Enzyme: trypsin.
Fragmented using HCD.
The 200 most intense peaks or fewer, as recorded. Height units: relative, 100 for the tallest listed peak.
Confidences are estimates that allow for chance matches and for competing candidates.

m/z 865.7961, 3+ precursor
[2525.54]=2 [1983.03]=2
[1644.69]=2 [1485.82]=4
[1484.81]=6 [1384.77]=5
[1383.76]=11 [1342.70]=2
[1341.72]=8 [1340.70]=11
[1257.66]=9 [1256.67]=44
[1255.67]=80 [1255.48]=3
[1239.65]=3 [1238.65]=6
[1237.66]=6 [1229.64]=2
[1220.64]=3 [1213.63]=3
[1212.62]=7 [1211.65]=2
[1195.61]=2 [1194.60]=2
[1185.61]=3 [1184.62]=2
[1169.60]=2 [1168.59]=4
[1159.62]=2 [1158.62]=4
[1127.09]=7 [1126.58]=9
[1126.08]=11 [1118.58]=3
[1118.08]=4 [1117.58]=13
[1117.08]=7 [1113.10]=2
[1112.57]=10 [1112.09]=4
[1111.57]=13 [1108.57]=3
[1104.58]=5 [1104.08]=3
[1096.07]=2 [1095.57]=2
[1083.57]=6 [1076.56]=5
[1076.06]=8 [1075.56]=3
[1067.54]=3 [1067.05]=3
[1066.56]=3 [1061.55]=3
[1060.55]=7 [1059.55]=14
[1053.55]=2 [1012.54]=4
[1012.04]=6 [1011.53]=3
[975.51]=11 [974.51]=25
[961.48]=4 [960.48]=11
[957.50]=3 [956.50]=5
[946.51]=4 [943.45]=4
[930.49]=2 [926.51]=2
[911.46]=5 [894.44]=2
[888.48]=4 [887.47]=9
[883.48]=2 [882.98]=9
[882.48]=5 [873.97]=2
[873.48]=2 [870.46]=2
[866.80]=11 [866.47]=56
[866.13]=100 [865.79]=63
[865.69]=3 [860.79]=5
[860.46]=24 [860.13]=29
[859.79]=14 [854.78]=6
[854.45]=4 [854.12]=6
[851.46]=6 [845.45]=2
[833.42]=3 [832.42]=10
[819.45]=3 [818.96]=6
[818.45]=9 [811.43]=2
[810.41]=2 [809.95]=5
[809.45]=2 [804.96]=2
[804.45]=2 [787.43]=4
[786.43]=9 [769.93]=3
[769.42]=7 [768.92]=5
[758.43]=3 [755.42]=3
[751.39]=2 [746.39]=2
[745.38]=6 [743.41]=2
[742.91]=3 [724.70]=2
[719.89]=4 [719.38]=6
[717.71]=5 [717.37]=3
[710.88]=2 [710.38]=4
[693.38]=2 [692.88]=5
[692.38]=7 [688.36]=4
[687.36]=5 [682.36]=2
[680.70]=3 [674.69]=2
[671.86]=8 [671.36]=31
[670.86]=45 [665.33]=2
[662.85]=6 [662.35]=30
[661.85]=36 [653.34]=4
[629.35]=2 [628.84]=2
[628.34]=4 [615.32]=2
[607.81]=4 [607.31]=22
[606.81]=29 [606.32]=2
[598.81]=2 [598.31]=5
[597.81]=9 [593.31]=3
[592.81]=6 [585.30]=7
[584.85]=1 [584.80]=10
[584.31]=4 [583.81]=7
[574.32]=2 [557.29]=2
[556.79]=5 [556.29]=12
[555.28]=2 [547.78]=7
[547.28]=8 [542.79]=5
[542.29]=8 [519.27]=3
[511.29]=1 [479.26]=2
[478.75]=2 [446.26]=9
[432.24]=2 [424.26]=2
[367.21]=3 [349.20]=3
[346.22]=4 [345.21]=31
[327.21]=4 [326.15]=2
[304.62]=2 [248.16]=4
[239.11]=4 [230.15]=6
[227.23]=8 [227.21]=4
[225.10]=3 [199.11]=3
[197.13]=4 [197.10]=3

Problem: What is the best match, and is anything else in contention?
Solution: RFQSPAVTSHTKPVVQSGNQTPTK
Match confidence: 0.99
Close rivals: none

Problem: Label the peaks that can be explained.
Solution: 197.10 (internal-SH-CO) | 197.13 (internal-PV) | 199.11 (internal-TP) | 225.10 (internal-SH) | 230.15 (y2-H2O) | 239.11 (internal-HT) | 248.16 (y2) | 326.15 (internal-TSH) | 327.21 (y3-H2O) | 345.21 (y3) | 346.22 (y3 iso1) | 349.20 (internal-HTK-H2O) | 367.21 (internal-HTK) | 424.26 (internal-PVVQ) | 432.24 (b3) | 446.26 (y4) | 478.75 (b9-H2O^2) | 479.26 (b9-H2O^2 iso1) | 511.29 (internal-PVVQS) | 519.27 (b4) | 547.28 (b10-H2O^2) | 547.78 (b10-H2O^2 iso1) | 556.29 (b10^2) | 556.79 (b10^2 iso1) | 557.29 (b10^2 iso2) | 574.32 (y5) | 597.81 (b11-H2O^2) | 598.31 (b11-H2O^2 iso1) | 598.81 (b11-H2O^2 iso2) | 606.81 (b11^2) | 607.31 (b11^2 iso1) | 607.81 (b11^2 iso2) | 628.34 (y12^2) | 628.84 (y12^2 iso1) | 661.85 (b12-H2O^2) | 662.35 (b12-H2O^2 iso1) | 662.85 (b12-H2O^2 iso2) | 670.86 (b12^2) | 671.36 (b12^2 iso1) | 671.86 (b12^2 iso2) | 687.36 (b6) | 688.36 (b6 iso1) | 692.38 (y13^2) | 692.88 (y13^2 iso1) | 693.38 (y13^2 iso2) | 710.38 (b13-H2O^2) | 710.88 (b13-H2O^2 iso1) | 719.38 (b13^2) | 719.89 (b13^2 iso1) | 742.91 (y14^2) | 743.41 (y14^2 iso1) | 745.38 (y7) | 746.39 (y7 iso1) | 758.43 (a7) | 768.92 (b14^2) | 769.42 (b14^2 iso1) | 786.43 (b7) | 787.43 (b7 iso1) | 809.45 (b15-H2O^2) | 809.95 (b15-NH3^2) | 818.45 (b15^2) | 818.96 (b15^2 iso1) | 832.42 (y8) | 833.42 (y8 iso1) | 859.79 (prec-H2O^3) | 860.13 (prec-NH3^3) | 860.46 (prec-NH3^3 iso1) | 860.79 (prec-NH3^3 iso2) | 865.79 (prec^3) | 866.13 (prec^3 iso1) | 866.47 (prec^3 iso2) | 866.80 (prec^3 iso3) | 870.46 (b8-NH3) | 873.48 (b16-H2O^2) | 873.97 (b16-NH3^2) | 882.48 (b16^2) | 882.98 (b16^2 iso1) | 883.48 (b16^2 iso2) | 887.47 (b8) | 888.48 (b8 iso1) | 943.45 (y9-NH3) | 946.51 (a9) | 956.50 (b9-H2O) | 957.50 (b9-H2O iso1) | 960.48 (y9) | 961.48 (y9 iso1) | 974.51 (b9) | 975.51 (b9 iso1) | 1011.53 (b19^2) | 1012.04 (b19^2 iso1) | 1012.54 (b19^2 iso2) | 1059.55 (y10) | 1060.55 (y10 iso1) | 1061.55 (y10 iso2) | 1066.56 (b20-H2O^2) | 1067.05 (b20-H2O^2 iso1) | 1075.56 (b20^2) | 1076.06 (b20^2 iso1) | 1076.56 (b20^2 iso2) | 1083.57 (a10) | 1111.57 (b10) | 1112.57 (b10 iso1) | 1117.08 (b21-H2O^2) | 1117.58 (b21-NH3^2) | 1118.08 (b21-NH3^2 iso1) | 1118.58 (b21-NH3^2 iso2) | 1126.08 (b21^2) | 1126.58 (b21^2 iso1) | 1127.09 (b21^2 iso2) | 1158.62 (y11) | 1159.62 (y11 iso1) | 1184.62 (a11) | 1194.60 (b11-H2O) | 1195.61 (b11-H2O iso1) | 1212.62 (b11) | 1213.63 (b11 iso1) | 1237.66 (y12-H2O) | 1255.67 (y12) | 1256.67 (y12 iso1) | 1340.70 (b12) | 1383.76 (y13) | 1384.77 (y13 iso1) | 1484.81 (y14) | 1485.82 (y14 iso1)

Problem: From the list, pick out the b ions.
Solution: b3, b4, b6, b7, b8, b9, b10, b11, b12, b13, b14, b15, b16, b19, b20 and b21.